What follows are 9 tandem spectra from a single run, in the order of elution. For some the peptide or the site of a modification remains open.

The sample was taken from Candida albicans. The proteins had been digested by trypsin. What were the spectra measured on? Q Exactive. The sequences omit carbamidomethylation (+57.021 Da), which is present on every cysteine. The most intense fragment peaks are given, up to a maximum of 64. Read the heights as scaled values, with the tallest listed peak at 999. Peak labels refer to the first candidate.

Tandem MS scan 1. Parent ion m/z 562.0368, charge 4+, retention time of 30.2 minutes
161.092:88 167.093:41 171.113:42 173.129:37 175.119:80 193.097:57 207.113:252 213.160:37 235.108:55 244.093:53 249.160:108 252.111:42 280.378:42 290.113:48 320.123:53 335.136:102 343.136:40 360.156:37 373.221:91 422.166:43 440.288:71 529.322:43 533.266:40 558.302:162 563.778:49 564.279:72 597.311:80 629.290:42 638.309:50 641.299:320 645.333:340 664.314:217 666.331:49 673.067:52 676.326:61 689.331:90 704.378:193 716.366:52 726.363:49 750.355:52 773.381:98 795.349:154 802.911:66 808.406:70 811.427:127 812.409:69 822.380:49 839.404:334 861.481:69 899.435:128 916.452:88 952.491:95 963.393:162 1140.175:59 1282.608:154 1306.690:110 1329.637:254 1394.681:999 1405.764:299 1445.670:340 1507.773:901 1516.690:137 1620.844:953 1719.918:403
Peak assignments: no ion series assigned
Proposed peptide: unknown

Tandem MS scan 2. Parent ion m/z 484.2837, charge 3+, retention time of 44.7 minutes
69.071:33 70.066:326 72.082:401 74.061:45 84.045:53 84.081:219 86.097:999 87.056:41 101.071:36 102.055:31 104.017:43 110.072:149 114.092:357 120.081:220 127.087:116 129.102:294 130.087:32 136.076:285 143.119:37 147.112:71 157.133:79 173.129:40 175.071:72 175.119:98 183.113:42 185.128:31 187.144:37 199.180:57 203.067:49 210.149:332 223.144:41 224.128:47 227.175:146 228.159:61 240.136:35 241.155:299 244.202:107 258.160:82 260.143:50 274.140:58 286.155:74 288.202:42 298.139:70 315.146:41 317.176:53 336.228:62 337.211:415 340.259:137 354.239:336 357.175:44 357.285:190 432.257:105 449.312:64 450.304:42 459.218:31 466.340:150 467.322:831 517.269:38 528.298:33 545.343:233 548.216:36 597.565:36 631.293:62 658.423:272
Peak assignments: no ion series assigned
Proposed peptide: no confident match

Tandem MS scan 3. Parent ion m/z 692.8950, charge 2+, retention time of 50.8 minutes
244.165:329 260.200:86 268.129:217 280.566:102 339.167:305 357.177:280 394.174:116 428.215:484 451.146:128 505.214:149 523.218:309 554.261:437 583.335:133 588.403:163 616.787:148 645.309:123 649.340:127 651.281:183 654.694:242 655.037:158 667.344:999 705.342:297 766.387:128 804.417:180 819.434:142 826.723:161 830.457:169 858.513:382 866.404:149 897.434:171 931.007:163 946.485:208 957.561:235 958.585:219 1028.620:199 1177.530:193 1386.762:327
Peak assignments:
- y2, 244.165
- b4-H2O, 339.167
- b4, 357.177
- b5, 428.215
- y8, 957.561
- y9, 1028.620
Proposed peptide: SATPAAEKSK[Acetyl]KPK (confidence 10%) or SATPAAEK[Acetyl]SKKPK (confidence 10%) or SATPAAEKSKK[Acetyl]PK (confidence 5%)
Same sequence; the site is what is uncertain.

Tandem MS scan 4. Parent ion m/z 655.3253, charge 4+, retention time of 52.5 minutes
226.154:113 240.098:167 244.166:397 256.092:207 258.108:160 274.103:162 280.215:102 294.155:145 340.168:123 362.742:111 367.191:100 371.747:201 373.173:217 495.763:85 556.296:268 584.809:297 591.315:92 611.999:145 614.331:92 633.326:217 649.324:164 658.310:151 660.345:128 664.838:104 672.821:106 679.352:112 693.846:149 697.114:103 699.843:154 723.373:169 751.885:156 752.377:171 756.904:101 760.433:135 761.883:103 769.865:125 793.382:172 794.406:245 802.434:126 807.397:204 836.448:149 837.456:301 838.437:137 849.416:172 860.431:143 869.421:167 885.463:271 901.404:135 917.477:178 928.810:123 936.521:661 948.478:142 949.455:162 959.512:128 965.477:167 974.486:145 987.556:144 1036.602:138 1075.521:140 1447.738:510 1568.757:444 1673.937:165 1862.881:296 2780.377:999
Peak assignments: no ion series assigned
Proposed peptide: none found

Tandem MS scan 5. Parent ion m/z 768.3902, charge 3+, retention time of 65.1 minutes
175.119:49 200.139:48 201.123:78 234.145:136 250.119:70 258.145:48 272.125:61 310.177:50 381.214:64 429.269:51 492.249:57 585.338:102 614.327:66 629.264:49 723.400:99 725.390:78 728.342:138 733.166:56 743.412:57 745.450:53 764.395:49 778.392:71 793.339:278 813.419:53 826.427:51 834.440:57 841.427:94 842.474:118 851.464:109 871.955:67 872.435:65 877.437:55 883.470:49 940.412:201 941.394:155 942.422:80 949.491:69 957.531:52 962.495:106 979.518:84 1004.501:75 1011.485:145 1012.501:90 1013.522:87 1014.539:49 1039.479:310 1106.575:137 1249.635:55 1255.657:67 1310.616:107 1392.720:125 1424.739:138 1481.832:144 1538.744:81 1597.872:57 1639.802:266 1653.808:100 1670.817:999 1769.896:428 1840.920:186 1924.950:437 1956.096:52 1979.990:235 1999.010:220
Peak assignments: no ion series assigned
Proposed peptide: no reliable match

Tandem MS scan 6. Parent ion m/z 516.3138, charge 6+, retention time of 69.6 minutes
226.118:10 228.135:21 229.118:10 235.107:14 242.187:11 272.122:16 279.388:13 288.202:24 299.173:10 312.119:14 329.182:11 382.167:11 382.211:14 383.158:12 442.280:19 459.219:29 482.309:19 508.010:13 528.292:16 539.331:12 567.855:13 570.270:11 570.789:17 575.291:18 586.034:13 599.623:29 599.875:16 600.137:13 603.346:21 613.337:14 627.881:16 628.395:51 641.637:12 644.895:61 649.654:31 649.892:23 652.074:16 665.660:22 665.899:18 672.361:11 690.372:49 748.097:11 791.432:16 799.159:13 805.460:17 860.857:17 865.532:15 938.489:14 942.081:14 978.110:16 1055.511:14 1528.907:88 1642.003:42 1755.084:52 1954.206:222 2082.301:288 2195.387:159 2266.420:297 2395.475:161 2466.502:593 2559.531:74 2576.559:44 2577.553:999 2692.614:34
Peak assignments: no ion series assigned
Proposed peptide: no reliable match

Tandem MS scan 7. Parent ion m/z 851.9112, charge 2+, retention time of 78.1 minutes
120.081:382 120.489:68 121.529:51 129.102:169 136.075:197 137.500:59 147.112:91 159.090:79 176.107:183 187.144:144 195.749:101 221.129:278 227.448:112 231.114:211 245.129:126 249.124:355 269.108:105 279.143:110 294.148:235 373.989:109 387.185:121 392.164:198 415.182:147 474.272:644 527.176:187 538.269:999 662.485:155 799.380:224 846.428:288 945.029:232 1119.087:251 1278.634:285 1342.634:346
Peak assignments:
- F immonium, 120.081
- y1-H2O, 129.102
- y1, 147.112
- a2, 221.129
- b2-H2O, 231.114
- b2, 249.124
- y2, 294.148
- internal TIGD, 387.185
- internal PFM[Oxidation], 392.164
- internal IGDE, 415.182
- y4-CH4SO, 474.272
- y4, 538.269
- y6, 799.380
Proposed peptide: FTIGDELQFNPFM[Oxidation]K (confidence 90%)
Mods: oxidation on M13
Precursor error: +0.4 ppm
Protein: hydroxyacylglutathione hydrolase (GLO2, A0A1D8PID4)
Location: 226-239

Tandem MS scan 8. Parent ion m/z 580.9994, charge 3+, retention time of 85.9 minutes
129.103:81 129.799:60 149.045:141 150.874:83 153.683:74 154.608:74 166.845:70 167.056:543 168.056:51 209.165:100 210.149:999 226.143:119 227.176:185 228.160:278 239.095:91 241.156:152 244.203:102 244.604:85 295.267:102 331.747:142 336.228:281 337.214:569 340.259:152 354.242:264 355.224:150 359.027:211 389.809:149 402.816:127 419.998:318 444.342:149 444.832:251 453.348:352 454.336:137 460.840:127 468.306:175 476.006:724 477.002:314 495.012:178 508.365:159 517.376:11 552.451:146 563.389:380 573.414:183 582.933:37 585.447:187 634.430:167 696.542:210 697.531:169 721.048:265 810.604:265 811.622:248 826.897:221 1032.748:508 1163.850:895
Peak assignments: no ion series assigned
Proposed peptide: no peptide assigned

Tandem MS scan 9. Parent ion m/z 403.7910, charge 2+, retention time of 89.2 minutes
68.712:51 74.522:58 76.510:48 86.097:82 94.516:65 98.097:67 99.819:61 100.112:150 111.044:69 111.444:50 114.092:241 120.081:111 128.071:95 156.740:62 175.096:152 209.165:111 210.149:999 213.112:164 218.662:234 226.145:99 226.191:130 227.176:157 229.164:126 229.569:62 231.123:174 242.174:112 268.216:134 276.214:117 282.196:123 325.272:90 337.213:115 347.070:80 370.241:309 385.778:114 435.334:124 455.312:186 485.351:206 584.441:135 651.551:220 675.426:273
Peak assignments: no ion series assigned
Proposed peptide: unidentified